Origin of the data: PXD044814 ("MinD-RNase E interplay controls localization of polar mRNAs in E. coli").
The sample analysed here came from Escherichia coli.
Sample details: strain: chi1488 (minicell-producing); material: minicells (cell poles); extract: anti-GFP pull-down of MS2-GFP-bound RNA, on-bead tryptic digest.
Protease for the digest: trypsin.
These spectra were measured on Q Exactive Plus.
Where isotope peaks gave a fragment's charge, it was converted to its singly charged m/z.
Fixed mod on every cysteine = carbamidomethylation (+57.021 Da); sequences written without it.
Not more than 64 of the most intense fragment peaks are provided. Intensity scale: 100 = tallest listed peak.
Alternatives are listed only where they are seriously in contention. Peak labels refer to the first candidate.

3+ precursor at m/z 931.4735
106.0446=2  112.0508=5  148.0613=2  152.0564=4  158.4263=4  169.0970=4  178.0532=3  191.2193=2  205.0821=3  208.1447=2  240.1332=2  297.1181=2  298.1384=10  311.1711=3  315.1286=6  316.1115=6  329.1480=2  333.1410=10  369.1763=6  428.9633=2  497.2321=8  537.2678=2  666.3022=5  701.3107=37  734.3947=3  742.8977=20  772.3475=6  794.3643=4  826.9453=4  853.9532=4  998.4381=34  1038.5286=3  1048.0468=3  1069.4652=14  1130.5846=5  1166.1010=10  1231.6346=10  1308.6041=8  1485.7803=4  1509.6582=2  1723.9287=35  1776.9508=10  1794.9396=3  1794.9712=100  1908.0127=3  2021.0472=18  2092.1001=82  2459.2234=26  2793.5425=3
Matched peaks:
148.06	y1 +E
205.08	y2 +G
333.14	y3 +Q
701.31	y7
772.35	y8 +A
998.44	y10 +PE
1069.47	y11 +A
1308.60	y14 +PAA
742.90	b13++
826.95	b15++ +PA
1723.93	b16 +A
1794.97	b17 +A
2021.05	b19 +PE
2092.10	b20 +A
1130.58	b22++ +PA
1166.10	b23++ +A
315.13	y3-H2O
316.11	y3-NH3
734.39	b13-NH3++
853.95	b16-NH3++
1776.95	b17-H2O
169.10	int PA
240.13	int PAA
298.14	int APE
311.17	int PAAA
369.18	int AAPE
497.23	int PAAEQ
537.27	int PAAAPE
Top hit: IRLSIKEATEQSQPAAAPEAPAAEQGE - 90%
Formula: C118H194N34O44
Calculated monoisotopic mass: 2791.3988 Da
Mass error: -0.1 ppm
Neutral mass: 2791.399 Da